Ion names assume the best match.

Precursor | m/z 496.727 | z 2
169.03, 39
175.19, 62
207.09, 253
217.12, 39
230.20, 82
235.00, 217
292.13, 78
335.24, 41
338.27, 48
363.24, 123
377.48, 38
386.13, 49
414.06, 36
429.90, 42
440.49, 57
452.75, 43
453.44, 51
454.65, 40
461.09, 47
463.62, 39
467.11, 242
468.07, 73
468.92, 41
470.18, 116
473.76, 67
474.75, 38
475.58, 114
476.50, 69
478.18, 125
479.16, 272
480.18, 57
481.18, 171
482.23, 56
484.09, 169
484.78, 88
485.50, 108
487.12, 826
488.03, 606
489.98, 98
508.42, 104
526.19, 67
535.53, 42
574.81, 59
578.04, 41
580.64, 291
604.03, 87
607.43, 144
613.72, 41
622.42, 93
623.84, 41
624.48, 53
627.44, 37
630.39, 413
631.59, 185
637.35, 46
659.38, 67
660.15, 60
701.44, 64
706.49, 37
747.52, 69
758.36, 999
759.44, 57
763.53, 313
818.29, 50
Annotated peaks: y(1) +R (175.19); y(3) +YE (467.11); y(4) +Y (630.39); y(5) +A (701.44); y(6) +G (758.36); b(2) +SF (235.00); b(3) +G (292.13); b(4) +A (363.24); b(5) +Y (526.19); b(7) +YE (818.29); b(2)-H2O (217.12); a(2) (207.09); y(3) 13C (468.07); y(4) 13C (631.59); y(6) 13C (759.44)
ID: SFGAYYER
Certainty: 99%
Modifications: none | Formula: C46H61N11O14 | Calculated mass: 991.4399 Da | Matched intensity: 36% | Cleavages seen: 5 of 7 | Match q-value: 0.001 | Stretches of unproven order: S1-F2, Y6-E7

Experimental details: Organisms in this study: Bathymodiolus thermophilus and Bathymodiolus azoricus. Recorded for this sample: material: gill tissue. Digested with trypsin. Fragments were measured at unit resolution, so match them within 0.5 m/z.